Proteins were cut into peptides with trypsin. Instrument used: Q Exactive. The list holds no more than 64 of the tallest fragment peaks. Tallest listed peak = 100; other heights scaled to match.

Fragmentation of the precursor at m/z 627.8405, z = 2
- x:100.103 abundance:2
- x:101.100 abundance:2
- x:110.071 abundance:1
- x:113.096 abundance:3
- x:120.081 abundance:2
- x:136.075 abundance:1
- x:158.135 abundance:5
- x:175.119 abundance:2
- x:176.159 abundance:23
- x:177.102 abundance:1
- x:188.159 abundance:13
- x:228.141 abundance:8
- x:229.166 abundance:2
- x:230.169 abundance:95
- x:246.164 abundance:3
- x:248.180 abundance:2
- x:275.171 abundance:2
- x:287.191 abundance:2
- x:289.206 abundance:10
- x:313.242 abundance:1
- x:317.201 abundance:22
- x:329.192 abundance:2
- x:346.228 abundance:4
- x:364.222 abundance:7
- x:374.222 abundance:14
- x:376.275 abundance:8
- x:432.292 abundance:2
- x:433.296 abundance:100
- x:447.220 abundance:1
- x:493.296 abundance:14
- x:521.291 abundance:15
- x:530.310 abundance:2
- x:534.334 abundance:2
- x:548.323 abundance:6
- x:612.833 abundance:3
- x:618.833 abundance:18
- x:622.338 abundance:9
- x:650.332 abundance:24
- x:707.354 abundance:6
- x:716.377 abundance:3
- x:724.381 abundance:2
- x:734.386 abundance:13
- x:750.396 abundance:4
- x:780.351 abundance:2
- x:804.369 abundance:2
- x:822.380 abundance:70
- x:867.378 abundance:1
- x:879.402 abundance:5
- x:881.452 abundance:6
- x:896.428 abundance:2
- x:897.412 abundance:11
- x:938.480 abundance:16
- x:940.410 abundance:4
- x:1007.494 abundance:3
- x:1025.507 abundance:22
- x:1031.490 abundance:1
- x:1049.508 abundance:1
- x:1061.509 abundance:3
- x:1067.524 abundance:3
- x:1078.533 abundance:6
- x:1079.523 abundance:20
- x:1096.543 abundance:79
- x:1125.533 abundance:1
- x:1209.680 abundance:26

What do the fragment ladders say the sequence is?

Precursor (2+) at m/z 627.8405: neutral mass 1253.666 Da.

The y ladder begins at 19.018 (water plus a proton) and is read from the C-terminus:
y1 376.275: +357.257 = K(+229.16)
y2 433.296: +57.021 = G
y3 548.323: +115.027 = D
y? 734.386: +186.063 = maybe W, or A + D, or E + G; order not shown
y? 881.452: +147.066 = F
y? 938.480: +57.028 = G
From the last y ion to the whole peptide (MH+): 316.19 = S with the terminal +229.16

b-ion series, N-terminus onward, starting at 1.007 (a proton):
b1 317.201: +316.194 = S with the terminal +229.16
b2 374.222: +57.021 = G
b3 521.291: +147.069 = F
b4 650.332: +129.041 = a mass that would fit E
b5 707.354: +57.022 = G
b6 822.380: +115.026 = D
b7 879.402: +57.022 = G
Last b -> MH+ - H2O (whole peptide): 357.26 = K(+229.16)

Sequence with mass gaps: (tmt)-SGF[gap 129.041]GDGK(tmt).

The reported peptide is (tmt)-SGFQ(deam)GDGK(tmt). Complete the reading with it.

- Q(deam): calculated 129.043, observed 129.041
The whole peptide comes to 1253.666 Da, against 1253.666 measured.

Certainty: 0.99
Annotated peaks:
120.08  imm F
230.17  whole tag
289.21  a1
317.20  b1
346.23  a2
374.22  b2
376.28  y1
433.30  y2
493.30  a3
521.29  b3
530.31  y3-H2O
548.32  y3
618.83  parent-H2O^2
622.34  a4
650.33  b4
707.35  b5
716.38  y5-H2O
734.39  y5
804.37  b6-H2O
822.38  b6
879.40  b7
881.45  y6
938.48  y7